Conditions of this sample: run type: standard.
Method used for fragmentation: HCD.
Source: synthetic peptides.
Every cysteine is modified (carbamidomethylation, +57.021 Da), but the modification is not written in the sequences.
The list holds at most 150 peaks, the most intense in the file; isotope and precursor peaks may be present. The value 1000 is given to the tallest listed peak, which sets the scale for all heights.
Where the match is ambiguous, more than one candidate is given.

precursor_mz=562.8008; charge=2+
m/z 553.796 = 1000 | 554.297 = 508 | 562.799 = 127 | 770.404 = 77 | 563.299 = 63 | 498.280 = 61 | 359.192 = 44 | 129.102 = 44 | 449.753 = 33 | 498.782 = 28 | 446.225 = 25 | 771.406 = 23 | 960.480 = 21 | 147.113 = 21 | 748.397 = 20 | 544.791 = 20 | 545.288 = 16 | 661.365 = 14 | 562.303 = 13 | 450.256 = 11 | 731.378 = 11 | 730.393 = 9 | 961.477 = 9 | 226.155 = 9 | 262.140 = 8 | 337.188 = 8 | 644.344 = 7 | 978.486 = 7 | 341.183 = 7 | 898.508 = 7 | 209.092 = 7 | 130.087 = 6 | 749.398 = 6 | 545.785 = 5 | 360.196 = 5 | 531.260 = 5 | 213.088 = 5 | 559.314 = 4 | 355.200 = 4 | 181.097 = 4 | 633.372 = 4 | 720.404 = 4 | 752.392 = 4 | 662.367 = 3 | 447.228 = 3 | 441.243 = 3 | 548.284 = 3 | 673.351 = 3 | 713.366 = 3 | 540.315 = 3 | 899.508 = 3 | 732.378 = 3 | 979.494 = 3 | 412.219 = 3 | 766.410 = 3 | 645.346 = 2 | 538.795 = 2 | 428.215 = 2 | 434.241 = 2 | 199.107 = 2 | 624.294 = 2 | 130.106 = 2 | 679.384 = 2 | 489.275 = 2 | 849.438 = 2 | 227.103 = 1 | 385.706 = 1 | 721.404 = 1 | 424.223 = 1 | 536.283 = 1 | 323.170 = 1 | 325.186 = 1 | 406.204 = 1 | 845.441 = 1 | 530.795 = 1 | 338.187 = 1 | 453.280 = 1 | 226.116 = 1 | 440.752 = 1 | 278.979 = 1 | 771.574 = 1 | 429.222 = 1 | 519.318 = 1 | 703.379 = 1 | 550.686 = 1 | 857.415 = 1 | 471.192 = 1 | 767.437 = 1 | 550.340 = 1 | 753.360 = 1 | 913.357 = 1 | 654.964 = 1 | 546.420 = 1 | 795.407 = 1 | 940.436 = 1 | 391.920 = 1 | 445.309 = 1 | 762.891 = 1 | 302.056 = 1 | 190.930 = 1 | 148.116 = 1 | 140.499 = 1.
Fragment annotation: 553.796 [p-H2O++]; 554.297 [p-H2O++ M+1]; 562.799 [p++]; 770.404 [y7]; 563.299 [p++ M+1]; 498.280 [y9++]; 359.192 [y3]; 129.102 [y1-H2O]; 449.753 [y8++]; 498.782 [y9++ M+1]; 446.225 [y4]; 771.406 [y7 M+1]; 960.480 [b9-H2O]; 147.113 [y1]; 748.397 [b7-H2O]; 661.365 [b6-H2O]; 450.256 [y8++ M+1]; 961.477 [b9-H2O M+1]; 226.155 [int(PK)]; 262.140 [y2]; 337.188 [b3-H2O]; 978.486 [b9]; 341.183 [y3-H2O]; 898.508 [y8]; 209.092 [b2-H2O]; 130.087 [y1-NH3]; 749.398 [b7-H2O M+1]; 360.196 [y3 M+1]; 213.088 [int(PD)]; 559.314 [y5]; 355.200 [b3]; 752.392 [y7-H2O]; 662.367 [b6-H2O M+1]; 447.228 [y4 M+1]; 441.243 [y8-NH3++]; 548.284 [b5-H2O]; 673.351 [y6]; 899.508 [y8 M+1]; 979.494 [b9 M+1]; 412.219 [int(PNLS)]; 766.410 [b7]; 428.215 [y4-H2O]; 434.241 [b4-H2O]; 199.107 [a2]; 130.106 [y1-H2O M+1]; 489.275 [y9-H2O++]; 227.103 [b2]; 385.706 [y7++]; 325.186 [int(PNL)]; 453.280 [int(KPNL)]; 440.752 [y8-H2O++]; 429.222 [y4-H2O M+1]; 148.116 [y1 M+1]
Peptide call: EPKPNLSPDK (very high)
Chemical formula: C49H81N13O17; Explained intensity: 94%; Cleavages seen: 9 of 9; Observed mass: 1123.587 Da